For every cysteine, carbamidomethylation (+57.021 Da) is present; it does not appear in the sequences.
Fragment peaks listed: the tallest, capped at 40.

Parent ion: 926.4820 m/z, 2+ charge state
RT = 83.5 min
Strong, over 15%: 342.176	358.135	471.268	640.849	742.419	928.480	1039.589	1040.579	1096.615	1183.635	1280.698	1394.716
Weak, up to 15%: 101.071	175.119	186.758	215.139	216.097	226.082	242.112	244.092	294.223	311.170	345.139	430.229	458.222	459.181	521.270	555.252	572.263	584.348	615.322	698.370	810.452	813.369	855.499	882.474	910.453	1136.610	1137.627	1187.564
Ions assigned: 101.071 imm(Q) | 175.119 y1 | 215.139 b2 | 216.097 internal TN | 226.082 internal NE-H2O | 242.112 internal PSG | 244.092 internal NE | 311.170 b3-H2O | 345.139 internal TNE | 358.135 internal NEN | 430.229 a4 | 458.222 b4 | 459.181 internal TNEN | 471.268 y4 | 572.263 b5 | 584.348 y5 | 640.849 y13^2 | 742.419 y7 | 813.369 b8 | 855.499 y8 | 1039.589 y10 | 1096.615 y11 | 1183.635 y12 | 1280.698 y13 | 1394.716 y14
Suggested sequence: ITNENPSGPSLGTIPQAR - 99%
Formula: C78H130N24O28
Monoisotopic mass: 1850.9486 Da
Error: +0.4 ppm
Intensity explained: 81%
Observed mass: 1850.949 Da

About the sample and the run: Origin (species): Homo sapiens. Conditions of this sample: material: cultured cells; method: SILAC triplex (light, medium, heavy), Q Exactive HCD DDA; mixed cell types: embryonic stem cells, embryonic stem cell-derived MSC, bone marrow-derived MSC; extract: cytosolic protein fraction; fraction: 6. MS2 fragmentation method: HCD.